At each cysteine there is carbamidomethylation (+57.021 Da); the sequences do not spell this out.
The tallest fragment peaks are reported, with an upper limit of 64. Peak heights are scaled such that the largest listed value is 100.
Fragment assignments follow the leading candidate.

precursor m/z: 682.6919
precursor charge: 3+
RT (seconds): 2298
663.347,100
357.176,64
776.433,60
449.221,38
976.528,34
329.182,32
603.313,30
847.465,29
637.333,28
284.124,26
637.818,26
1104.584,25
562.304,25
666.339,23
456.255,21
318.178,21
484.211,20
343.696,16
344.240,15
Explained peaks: 318.178 [y3 +GNK] | 449.221 [y4 +M] | 562.304 [y5 +L] | 663.347 [y6 +T] | 776.433 [y7 +I] | 847.465 [y8 +A] | 976.528 [y9 +E] | 637.333 [y12²⁺ +PEA] | 357.176 [b4] | 603.313 [b6 +VF] | 329.182 [a4] | 284.124 [GPE internal]
Hits:
1. DAGLVFIGPEAEAITLMGNK - 0.99
Mods: none; Calculated mass: 2045.0503 Da; Precursor error: +1.7 ppm; Intensity explained: 77%; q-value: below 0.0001; Neutral mass: 2045.054 Da; Residues whose order the peaks leave open: D1-L4, V5-F6, I7-G8, P9-A11, G18-K20

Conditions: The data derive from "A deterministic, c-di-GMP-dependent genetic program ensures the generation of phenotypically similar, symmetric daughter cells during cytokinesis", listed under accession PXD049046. The sample is from Myxococcus xanthus. Sample details: material: cells; treatment: biotin 100 µM and cephalexin 35 µg/ml; time: 4 h; medium: 1% CTT liquid medium; extract: streptavidin enrichment of biotinylated proteins, on-bead tryptic digest. Peptides were generated by digestion with trypsin. Fragmentation: HCD; instrument: Orbitrap Exploris 480.